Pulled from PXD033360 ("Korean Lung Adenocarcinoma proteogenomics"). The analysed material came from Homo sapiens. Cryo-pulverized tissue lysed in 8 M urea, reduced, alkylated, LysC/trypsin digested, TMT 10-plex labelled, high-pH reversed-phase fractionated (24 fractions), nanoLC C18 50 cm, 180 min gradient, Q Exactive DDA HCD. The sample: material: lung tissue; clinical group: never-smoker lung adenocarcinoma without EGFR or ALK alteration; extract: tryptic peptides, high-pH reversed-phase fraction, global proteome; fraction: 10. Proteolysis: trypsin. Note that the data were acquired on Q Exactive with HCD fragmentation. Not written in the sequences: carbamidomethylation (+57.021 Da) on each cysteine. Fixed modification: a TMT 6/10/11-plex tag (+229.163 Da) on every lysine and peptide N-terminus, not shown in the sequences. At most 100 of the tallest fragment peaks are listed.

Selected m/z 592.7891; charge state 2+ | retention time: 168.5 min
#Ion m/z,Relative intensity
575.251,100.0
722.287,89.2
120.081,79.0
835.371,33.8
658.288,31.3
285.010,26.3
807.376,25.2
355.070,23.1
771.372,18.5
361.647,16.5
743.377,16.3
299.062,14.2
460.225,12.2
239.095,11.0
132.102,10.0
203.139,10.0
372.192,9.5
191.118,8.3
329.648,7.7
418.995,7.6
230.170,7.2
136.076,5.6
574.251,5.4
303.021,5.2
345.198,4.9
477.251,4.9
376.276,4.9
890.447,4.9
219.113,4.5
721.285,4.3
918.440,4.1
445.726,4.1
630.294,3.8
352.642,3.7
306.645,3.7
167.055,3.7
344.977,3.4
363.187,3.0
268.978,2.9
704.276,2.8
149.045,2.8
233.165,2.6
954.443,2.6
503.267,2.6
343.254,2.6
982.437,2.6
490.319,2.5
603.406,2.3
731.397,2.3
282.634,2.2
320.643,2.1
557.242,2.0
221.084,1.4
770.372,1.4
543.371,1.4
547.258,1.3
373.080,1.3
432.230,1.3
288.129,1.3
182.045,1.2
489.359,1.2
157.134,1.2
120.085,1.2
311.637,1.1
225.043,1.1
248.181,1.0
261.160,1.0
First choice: DDDM(+15.99)LFAL - near certain
PTMs: oxidation on M4
Intensity explained: 66%
Cleavages seen: 7 of 7
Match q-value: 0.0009
From protein: Target of Myb1 membrane trafficking protein (TOM1, O60784)
Protein's organism: Homo sapiens
Precursor neutral mass: 1183.564 Da
What each peak is: 575.251 b3 | 722.287 b4 | 120.081 imm. F | 835.371 b5 | 658.288 b4-64 | 807.376 a5 | 771.372 b5-64 | 460.225 b2 | 132.102 y1 | 203.139 y2 | 191.118 internal-FA-28 | 230.170 cleaved tag | 345.198 b1 | 219.113 internal-FA | 918.440 b6-64 | 704.276 b4-18 | 233.165 internal-LF-28 | 954.443 a6 | 982.437 b6 | 557.242 b3-18 | 547.258 a3 | 432.230 a2 | 261.160 internal-LF